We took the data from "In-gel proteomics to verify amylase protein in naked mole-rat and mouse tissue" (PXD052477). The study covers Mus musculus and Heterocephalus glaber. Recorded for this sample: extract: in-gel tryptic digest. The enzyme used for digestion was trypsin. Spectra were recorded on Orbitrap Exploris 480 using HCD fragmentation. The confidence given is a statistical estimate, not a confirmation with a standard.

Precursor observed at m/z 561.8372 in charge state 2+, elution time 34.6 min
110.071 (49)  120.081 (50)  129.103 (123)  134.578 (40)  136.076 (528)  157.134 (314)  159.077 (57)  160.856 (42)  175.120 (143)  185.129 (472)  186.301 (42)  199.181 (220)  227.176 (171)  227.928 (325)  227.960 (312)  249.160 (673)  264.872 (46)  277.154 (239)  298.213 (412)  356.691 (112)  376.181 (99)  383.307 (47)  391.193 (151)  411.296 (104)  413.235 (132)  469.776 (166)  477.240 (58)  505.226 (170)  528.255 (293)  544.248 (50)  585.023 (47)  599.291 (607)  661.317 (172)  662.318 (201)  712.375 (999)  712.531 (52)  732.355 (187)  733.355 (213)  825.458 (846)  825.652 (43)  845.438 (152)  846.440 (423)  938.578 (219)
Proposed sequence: ALIILAHSER, 0.99
Mods: none
Formula: C50H87N15O14
Monoisotopic mass: 1121.6557 Da
Bonds covered: 7 of 9
Ion assignments: y6 712.38, y7 825.46, y5 599.29, b2 185.13, b3 298.21, a2 157.13, y4 528.26, LI-CO internal 199.18, LI internal 227.18, y8²⁺ 469.78, y3 391.19, y1 175.12, y7²⁺ 413.24, y6²⁺ 356.69, b4 411.30, imm. H 110.07